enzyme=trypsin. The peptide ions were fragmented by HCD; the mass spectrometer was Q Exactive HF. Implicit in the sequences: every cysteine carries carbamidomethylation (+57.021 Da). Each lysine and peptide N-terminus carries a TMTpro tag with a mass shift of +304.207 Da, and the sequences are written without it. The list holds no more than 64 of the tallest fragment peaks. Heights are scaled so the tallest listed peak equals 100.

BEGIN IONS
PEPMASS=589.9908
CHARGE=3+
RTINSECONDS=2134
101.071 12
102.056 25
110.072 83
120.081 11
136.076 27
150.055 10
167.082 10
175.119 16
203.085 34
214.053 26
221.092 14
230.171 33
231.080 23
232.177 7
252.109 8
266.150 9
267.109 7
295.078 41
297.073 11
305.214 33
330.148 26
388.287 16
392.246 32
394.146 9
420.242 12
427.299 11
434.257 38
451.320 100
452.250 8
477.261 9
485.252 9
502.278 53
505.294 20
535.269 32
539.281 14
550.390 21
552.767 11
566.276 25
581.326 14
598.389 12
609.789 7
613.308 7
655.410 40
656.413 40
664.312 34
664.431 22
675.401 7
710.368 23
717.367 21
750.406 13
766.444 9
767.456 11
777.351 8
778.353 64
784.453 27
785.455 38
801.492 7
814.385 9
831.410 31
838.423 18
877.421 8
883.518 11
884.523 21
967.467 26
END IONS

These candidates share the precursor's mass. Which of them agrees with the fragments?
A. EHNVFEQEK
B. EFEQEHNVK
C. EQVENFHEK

EFEQEHNVK, choice B.

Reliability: confident
Explained peaks: 451.320: y_1, 110.072: immonium H, 434.257: b_1, 305.214: tag ion, 967.467: b_5, 102.056: immonium E, 710.368: b_3, 664.431: y_3, 550.390: y_2, 838.423: b_4, 581.326: b_2, 101.071: immonium Q, 552.767: b_6^2, 120.081: immonium F, 801.492: y_4, 609.789: b_7^2